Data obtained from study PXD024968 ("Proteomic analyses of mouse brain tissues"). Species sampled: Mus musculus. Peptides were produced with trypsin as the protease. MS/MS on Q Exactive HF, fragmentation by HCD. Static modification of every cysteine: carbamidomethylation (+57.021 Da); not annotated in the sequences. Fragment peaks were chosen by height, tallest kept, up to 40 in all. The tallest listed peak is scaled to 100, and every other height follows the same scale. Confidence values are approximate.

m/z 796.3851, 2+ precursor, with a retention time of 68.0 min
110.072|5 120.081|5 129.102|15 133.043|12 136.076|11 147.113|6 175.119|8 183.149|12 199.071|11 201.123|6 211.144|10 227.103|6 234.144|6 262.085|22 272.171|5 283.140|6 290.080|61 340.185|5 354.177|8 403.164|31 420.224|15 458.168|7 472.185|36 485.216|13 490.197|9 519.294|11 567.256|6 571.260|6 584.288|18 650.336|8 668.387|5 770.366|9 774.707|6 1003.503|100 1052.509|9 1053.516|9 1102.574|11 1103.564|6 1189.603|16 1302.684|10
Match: CELSVPNAAMVWSK (prob. 0.99)
Mods: only the fixed ones | Formula: C69H110N18O21S2 | Monoisotopic mass: 1590.7534 Da | Matched intensity: 76% | Cleavages seen: 9 of 13 | Organism: Mus musculus | Observed mass: 1590.756 Da
Fragment matches:
110.072|5[n/a] 120.081|5[n/a] 129.102|15[y1-H2O] 133.043|12[a1] 136.076|11[n/a] 147.113|6[y1] 175.119|8[n/a] 183.149|12[n/a] 199.071|11[n/a] 201.123|6[LS internal] 211.144|10[n/a] 227.103|6[n/a] 234.144|6[y2] 262.085|22[a2] 272.171|5[n/a] 283.140|6[PNA internal] 290.080|61[b2] 340.185|5[n/a] 354.177|8[PNAA internal] 403.164|31[b3] 420.224|15[y3] 458.168|7[n/a] 472.185|36[b4-H2O] 485.216|13[PNAAM internal] 490.197|9[b4] 519.294|11[y4] 567.256|6[n/a] 571.260|6[b5-H2O] 584.288|18[PNAAMV internal] 650.336|8[y5] 668.387|5[n/a] 770.366|9[n/a] 774.707|6[n/a] 1003.503|100[y9] 1052.509|9[n/a] 1053.516|9[n/a] 1102.574|11[y10] 1103.564|6[n/a] 1189.603|16[y11] 1302.684|10[y12]